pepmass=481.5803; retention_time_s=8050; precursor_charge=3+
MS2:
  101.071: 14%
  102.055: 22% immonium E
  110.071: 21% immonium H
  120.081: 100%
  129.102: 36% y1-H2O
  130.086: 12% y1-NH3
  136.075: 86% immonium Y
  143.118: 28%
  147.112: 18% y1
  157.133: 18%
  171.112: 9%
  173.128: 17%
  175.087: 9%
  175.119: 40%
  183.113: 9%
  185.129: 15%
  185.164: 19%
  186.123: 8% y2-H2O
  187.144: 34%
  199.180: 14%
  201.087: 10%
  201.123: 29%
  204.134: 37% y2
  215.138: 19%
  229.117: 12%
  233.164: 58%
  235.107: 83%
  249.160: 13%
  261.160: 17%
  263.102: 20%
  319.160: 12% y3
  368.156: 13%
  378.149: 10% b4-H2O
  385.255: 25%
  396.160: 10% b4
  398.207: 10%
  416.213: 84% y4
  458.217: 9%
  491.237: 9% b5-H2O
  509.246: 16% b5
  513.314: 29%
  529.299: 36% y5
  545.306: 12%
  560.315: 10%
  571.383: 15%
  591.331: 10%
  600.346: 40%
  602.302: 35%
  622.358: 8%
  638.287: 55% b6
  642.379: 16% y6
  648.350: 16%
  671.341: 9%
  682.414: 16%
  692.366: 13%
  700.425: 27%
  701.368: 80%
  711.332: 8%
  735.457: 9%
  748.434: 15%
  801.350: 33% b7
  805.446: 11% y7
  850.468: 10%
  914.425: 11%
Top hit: HNGSLEYLLPDGK
ID confidence: very strong, 99%
Other possibilities: none found
Mods: none; Chemical formula: C64H99N17O21; Precursor error: -0.7 ppm; Intensity explained: 34%; Observed mass: 1441.719 Da

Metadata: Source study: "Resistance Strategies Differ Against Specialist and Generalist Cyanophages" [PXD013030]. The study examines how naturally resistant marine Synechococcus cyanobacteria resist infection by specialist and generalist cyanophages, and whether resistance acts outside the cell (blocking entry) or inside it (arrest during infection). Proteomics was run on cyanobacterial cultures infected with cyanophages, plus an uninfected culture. Experimental condition: organism: Synechococcus; treatment: cyanophage infection. Enzymatic digestion was performed using trypsin. Acquisition details: instrument Q Exactive, fragmentation HCD.